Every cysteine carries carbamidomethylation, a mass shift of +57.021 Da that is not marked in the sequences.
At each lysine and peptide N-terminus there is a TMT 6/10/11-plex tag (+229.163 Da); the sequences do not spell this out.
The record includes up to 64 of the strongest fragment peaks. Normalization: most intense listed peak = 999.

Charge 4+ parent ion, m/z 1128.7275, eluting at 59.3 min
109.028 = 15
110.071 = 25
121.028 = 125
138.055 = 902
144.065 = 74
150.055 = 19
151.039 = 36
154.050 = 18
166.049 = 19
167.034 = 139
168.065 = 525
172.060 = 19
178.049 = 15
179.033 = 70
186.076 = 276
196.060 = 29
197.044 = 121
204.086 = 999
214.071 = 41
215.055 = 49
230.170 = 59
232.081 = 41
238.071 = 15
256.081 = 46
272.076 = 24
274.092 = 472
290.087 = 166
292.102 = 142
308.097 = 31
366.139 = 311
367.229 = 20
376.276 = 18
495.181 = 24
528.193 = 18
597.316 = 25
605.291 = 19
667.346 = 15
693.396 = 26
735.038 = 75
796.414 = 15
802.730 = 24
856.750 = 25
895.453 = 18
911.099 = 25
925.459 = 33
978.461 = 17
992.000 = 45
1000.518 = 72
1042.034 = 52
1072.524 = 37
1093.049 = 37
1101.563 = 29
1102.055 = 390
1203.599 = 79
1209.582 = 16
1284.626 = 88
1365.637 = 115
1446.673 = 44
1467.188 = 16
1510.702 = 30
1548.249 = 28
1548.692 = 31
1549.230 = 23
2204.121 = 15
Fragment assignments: 376.276: y1, 367.229: b1, 597.316: b3, 796.414: b5, 925.459: b6, 1072.524: b7, 1209.582: b8, 605.291: b8(2+), 1510.702: b11, 138.055: oxonium HexNAc fragment, 144.065: oxonium HexNAc fragment, 168.065: oxonium HexNAc-2H2O, 186.076: oxonium HexNAc-H2O, 204.086: oxonium HexNAc, 274.092: oxonium NeuAc-H2O, 290.087: oxonium NeuGc-H2O, 292.102: oxonium NeuAc, 308.097: oxonium NeuGc, 366.139: oxonium HexHexNAc, 528.193: oxonium Hex2HexNAc, 667.346: Y0(3+), 735.038: Y1(3+), 802.730: Y2(3+), 856.750: Y3(3+), 1000.518: Y0(2+), 1102.055: Y1(2+), 1203.599: Y2(2+), 1284.626: Y3(2+), 1365.637: Y4(2+), 1446.673: Y5(2+), 110.071: Imm-H, 230.170: intact tag
Best match: HTEQAEFHVSDN[Glycan:HexNAc4Hex5NeuAc2NeuGc1]K
Est. probability: 0.90
Modified residues: an N-glycan of composition HexNAc4Hex5NeuAc2NeuGc1 on N12; Molecular formula: C176[13C]8H289N29[15N]2O98; Monoisotopic mass: 4510.8793 Da; Mass error: +0.4 ppm; Bonds covered: 8 of 12; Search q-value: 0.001

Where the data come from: Sample origin: Bos taurus. Conditions of this sample: material: serum; time: 12-24 h after calving; mixed groups: retained placenta and physiologic puerperium samples plus pooled internal standard. The peptides result from digestion with trypsin. Instrument used: Q Exactive.